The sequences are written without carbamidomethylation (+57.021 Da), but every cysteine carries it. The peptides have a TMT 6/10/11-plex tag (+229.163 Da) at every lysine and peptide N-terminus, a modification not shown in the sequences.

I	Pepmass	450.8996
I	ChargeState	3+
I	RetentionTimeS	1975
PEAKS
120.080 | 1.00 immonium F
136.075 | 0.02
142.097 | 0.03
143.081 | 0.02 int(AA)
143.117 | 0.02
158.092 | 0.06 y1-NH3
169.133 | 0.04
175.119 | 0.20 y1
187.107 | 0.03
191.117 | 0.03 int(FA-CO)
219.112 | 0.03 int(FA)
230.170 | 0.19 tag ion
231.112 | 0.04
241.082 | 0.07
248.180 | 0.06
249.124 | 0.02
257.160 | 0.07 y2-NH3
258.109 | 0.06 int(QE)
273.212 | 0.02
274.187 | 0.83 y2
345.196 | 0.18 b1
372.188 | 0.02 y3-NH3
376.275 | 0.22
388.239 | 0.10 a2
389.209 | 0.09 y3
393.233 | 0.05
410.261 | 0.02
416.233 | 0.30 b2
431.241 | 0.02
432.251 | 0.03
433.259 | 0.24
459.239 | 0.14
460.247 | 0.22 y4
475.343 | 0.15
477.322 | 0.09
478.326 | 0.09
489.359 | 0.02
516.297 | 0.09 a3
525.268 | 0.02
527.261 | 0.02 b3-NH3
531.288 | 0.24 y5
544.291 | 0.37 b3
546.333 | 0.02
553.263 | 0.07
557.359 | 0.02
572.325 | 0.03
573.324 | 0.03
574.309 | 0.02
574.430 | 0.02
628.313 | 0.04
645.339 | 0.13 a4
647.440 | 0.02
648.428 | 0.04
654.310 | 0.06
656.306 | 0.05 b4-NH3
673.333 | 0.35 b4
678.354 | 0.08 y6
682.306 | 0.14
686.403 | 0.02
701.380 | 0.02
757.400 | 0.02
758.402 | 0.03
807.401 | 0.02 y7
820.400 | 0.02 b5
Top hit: DAQEFAADVR
Reliability: 99%
Calculated mass: 1349.6778 Da
Error: -0.6 ppm
Organism: Homo sapiens
Observed mass: 1349.677 Da
Stretches of unproven order: none

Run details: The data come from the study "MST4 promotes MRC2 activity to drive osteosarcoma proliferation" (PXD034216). Material from Homo sapiens was analysed. Sample details: strain: SaOS-2; material: osteosarcoma cells; tmt mix: MST4 overexpression and empty vector control, three replicates each. Proteolytic enzyme: trypsin. Data were collected with HCD fragmentation on Orbitrap Fusion.